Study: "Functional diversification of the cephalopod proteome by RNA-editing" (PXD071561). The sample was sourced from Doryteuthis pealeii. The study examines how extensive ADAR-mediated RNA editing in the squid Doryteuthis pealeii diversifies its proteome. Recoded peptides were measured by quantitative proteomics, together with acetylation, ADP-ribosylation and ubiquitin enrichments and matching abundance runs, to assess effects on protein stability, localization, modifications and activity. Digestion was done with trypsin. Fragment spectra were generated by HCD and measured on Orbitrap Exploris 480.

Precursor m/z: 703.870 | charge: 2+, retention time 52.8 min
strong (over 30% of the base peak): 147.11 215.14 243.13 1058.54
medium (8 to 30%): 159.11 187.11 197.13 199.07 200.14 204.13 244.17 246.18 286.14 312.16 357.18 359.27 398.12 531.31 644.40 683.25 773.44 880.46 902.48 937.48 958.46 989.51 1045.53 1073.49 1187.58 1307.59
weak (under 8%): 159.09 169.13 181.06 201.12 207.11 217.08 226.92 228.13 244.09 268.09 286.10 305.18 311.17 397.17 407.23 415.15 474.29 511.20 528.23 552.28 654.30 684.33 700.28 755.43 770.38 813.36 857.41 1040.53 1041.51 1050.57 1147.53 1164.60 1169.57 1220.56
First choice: IENLGPVNYYPK, probability 99%
Mods: none; Monoisotopic mass: 1405.7242 Da; Cleavages seen: 8 of 11; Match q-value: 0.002; Cleavage: one end was not made by the enzyme
Explained peaks: 215.14 = a2; 243.13 = b2; 147.11 = y1; 937.48 = y8; 244.17 = y2; 357.18 = b3; 880.46 = y7; 407.23 = y3; 311.17 = PVN internal; 552.28 = y4-H2O; 1164.60 = y10; 684.33 = y5; 1050.57 = y9